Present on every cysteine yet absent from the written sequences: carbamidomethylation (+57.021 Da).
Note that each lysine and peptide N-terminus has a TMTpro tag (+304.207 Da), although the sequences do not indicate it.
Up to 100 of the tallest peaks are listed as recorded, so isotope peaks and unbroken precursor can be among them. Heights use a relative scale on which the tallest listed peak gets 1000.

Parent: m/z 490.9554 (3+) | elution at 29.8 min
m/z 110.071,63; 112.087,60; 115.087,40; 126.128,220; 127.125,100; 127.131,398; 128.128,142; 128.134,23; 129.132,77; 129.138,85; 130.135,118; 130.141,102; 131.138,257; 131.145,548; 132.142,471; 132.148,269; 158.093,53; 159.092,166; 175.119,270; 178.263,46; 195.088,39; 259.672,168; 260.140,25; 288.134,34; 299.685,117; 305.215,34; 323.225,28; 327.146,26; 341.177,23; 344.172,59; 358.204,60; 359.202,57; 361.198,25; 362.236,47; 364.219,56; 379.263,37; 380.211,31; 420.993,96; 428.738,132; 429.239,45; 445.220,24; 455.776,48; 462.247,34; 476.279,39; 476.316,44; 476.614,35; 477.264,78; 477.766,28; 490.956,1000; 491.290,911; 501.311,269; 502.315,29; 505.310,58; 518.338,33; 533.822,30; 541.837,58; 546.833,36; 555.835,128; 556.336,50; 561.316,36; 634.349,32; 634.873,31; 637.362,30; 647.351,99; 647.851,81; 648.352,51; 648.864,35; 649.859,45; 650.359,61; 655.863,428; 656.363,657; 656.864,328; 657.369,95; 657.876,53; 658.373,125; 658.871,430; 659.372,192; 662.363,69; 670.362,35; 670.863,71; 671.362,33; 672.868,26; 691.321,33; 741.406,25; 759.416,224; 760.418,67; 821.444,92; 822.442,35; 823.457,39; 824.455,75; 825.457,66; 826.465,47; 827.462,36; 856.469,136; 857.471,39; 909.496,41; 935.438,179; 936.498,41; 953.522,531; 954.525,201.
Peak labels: 175.119 y1, 361.198 y2, 462.247 y3, 561.316 y4, 662.363 y5, 759.416 y6, 380.211 y6(2+), 856.469 y7, 428.738 y7(2+), 953.522 y8, 477.264 y8(2+), 362.236 b1, 518.338 b2, 259.672 b2(2+), 455.776 b6(2+), 505.310 b7(2+), 555.835 b8(2+), 158.093 y1-17, 344.172 y2-17, 445.220 y3-17, 741.406 y6-18, 936.498 y8-17, 501.311 b2-17, 299.685 b3-17(2+), 546.833 b8-18(2+), 490.956 parent(3+), 260.140 int. TW-28, 288.134 int. TW, 112.087 immonium R-17, 159.092 immonium W, 305.215 intact tag, 126.128 reporter ion, 127.125 reporter ion, 127.131 reporter ion, 128.128 reporter ion, 128.134 reporter ion, 129.132 reporter ion, 129.138 reporter ion, 130.135 reporter ion, 130.141 reporter ion, 131.138 reporter ion, 131.145 reporter ion, 132.142 reporter ion, 132.148 reporter ion, 429.239 y7(2+) isotope, 477.766 y8(2+) isotope, 491.290 parent(3+) isotope, 502.315 b2-17 isotope, 556.336 b8(2+) isotope, 760.418 y6 isotope, 857.471 y7 isotope, 954.525 y8 isotope
Top hit: GRPPPTVTWR
Posterior probability: 0.99
PTMs: only the fixed ones
Formula: C61[13C]7H108N18[15N]2O16
Precursor error: +1.1 ppm
Share of listed intensity explained: 65%
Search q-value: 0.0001
From protein: Titin (Ttn, A2ASS6)
Position in protein: 29086-29095
Species: Mus musculus
Neutral mass: 1469.844 Da

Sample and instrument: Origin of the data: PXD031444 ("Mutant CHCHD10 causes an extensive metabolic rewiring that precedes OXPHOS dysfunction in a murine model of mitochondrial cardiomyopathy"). The sample originates from Mus musculus. Recorded for this sample: material: heart. The sample was digested using trypsin. These are HCD spectra acquired on Orbitrap Fusion Lumos.